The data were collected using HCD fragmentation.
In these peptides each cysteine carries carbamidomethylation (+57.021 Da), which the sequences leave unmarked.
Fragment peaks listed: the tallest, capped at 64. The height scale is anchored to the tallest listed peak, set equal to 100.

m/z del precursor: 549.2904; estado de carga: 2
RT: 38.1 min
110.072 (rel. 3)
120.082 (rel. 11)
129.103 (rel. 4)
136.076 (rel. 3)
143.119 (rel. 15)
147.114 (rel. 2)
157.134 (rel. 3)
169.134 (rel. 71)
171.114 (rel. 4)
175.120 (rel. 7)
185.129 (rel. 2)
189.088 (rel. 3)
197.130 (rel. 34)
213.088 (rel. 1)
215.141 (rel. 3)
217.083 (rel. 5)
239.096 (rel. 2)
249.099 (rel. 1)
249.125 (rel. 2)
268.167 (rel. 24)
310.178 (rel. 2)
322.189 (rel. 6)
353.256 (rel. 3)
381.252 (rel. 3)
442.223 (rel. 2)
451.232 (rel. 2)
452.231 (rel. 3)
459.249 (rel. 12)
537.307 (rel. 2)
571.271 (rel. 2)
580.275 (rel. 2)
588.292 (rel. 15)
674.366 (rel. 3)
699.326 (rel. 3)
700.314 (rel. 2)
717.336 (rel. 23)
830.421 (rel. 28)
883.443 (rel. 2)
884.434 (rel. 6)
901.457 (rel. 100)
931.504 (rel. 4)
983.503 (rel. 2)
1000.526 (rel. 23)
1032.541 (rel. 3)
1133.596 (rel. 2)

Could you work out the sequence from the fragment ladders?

Precursor: m/z 549.2904; charge: 2+; neutral mass: 1096.566 Da.

Reading from the C-terminal end, the y series starts at water plus a proton (19.018):
y1 175.120: +156.102 = R
y2 322.189: +147.069 = F
y3 459.249: +137.060 = H
y4 588.292: +129.043 = E
y5 717.336: +129.044 = E
y6 830.421: +113.085 = L/I
y7 901.457: +71.036 = A
y8 1000.526: +99.069 = V
Spacing between the final y ion and MH+: 97.05 = P

b ions, from the N-terminus, starting at a proton (1.007):
b2 197.130: +196.123 = possibly P + V
b3 268.167: +71.037 = A
b4 381.252: +113.085 = L/I

The sequence assigned to this spectrum is PVALEEHFR, and its computed mass is 1096.567 Da. The masses do not tell L from I, so that choice is not read from the ladders.

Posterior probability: 99%
Fragment annotation: 110.072 -> H immonium; 120.082 -> F immonium; 143.119 -> VA-CO internal; 157.134 -> AL-CO internal; 169.134 -> a2; 171.114 -> VA internal; 175.120 -> y1; 185.129 -> AL internal; 197.130 -> b2; 268.167 -> b3; 322.189 -> y2; 353.256 -> a4; 381.252 -> b4; 442.223 -> y3-NH3; 451.232 -> y7++; 459.249 -> y3; 571.271 -> y4-NH3; 588.292 -> y4; 699.326 -> y5-H2O; 700.314 -> y5-NH3; 717.336 -> y5; 830.421 -> y6; 883.443 -> y7-H2O; 884.434 -> y7-NH3; 901.457 -> y7; 983.503 -> y8-NH3; 1000.526 -> y8